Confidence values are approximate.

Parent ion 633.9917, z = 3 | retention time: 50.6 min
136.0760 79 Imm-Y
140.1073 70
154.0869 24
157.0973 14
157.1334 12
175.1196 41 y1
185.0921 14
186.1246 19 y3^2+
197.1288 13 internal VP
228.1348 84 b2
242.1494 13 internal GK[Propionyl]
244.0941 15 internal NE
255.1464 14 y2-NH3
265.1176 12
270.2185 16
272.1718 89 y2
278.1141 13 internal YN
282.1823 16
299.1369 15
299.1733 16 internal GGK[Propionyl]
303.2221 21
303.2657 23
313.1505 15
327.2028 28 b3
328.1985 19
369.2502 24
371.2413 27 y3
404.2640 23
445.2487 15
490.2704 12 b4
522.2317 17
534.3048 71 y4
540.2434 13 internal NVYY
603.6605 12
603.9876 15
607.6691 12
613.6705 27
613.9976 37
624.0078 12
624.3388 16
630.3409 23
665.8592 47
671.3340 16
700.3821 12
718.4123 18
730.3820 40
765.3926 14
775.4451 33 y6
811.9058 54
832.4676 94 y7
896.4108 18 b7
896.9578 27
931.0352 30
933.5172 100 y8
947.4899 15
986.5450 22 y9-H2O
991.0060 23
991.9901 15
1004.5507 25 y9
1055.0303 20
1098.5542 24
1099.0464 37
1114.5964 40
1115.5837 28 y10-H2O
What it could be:
#1 INVYYNEATGGK[Propionyl]YVPR (90%)
Elemental formula: C87H130N22O26; Mass error: +0.3 ppm; Explained intensity: 48%; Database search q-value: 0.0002; Protein's organism: Homo sapiens; Neutral mass: 1898.953 Da

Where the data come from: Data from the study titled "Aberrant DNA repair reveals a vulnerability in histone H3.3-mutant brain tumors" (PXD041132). The sample analysed here came from Homo sapiens. Recorded for this sample: run type: blank. Proteins were proteolysed with trypsin. The peptide ions were fragmented by HCD; the mass spectrometer was Q Exactive HF.